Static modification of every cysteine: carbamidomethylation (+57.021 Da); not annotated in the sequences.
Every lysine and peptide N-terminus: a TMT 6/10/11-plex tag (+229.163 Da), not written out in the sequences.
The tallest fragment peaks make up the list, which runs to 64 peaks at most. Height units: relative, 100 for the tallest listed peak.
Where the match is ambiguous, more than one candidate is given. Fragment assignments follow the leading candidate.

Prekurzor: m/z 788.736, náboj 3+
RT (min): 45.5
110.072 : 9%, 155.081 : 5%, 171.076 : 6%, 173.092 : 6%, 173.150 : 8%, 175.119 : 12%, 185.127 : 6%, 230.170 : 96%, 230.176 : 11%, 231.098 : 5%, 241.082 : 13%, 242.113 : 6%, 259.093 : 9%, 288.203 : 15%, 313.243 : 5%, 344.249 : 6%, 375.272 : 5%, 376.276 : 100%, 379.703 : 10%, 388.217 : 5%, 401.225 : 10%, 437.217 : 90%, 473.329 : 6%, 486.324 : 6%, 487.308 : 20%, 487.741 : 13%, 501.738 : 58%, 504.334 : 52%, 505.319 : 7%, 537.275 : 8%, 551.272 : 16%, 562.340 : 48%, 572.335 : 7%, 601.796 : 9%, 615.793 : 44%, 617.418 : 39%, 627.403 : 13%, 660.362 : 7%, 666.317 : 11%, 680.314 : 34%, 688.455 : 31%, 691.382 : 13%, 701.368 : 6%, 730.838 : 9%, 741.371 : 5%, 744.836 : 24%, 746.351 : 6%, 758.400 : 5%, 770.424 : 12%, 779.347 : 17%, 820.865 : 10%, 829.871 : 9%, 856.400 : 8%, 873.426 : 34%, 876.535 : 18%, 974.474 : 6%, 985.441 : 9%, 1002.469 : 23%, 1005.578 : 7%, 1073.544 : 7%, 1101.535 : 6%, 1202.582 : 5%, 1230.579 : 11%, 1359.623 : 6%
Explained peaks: y1 +K 376.276; y2 +Q 504.334; y3 +L 617.418; y4 +A 688.455; y6 +ST 876.535; y7 +E 1005.578; b3 +RGE 572.335; b5 +GE 758.400; b5^2 379.703; b6 +D 873.426; b6^2 437.217; b7 +E 1002.469; b7^2 501.738; b8 +V 1101.535; b8^2 551.272; b9 +E 1230.579; b9^2 615.793; b10 +E 1359.623; b10^2 680.314; b11^2 +E 744.836; y2-H2O 486.324; y2-NH3 487.308; b5-NH3 741.371; b6-NH3 856.400; b7-NH3 985.441; b12-H2O^2 779.347; b13-H2O^2 829.871; a7 974.474; a8 1073.544; a9 1202.582; internal TA-H2O 155.081; internal TA 173.092; internal AL 185.127; internal EE-CO 231.098; internal EE-H2O 241.082; internal EE 259.093; tag ion 230.170
Interpretation: RGEGEDEVEEESTALQK
P(correct): 99%
Other contenders: none
PTMs: only the fixed ones | Elemental formula: C92[13C]8H164N24[15N]2O39 | Monoisotopic mass: 2363.1858 Da | Intensity explained: 75% | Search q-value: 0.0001 | Protein: Remodeling and spacing factor 1 (RSF1, Q96T23) | Measured neutral mass: 2363.186 Da | Stretches of unproven order: R1-E3, G4-E5, S12-T13

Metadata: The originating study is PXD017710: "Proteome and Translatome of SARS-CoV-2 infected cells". The sample material stems from Homo sapiens. Experimental condition: run type: fraction series; material: cells; fraction: 1. Peptides were generated by digestion with trypsin. Peptides were fragmented with HCD and the spectra were recorded on Q Exactive HF.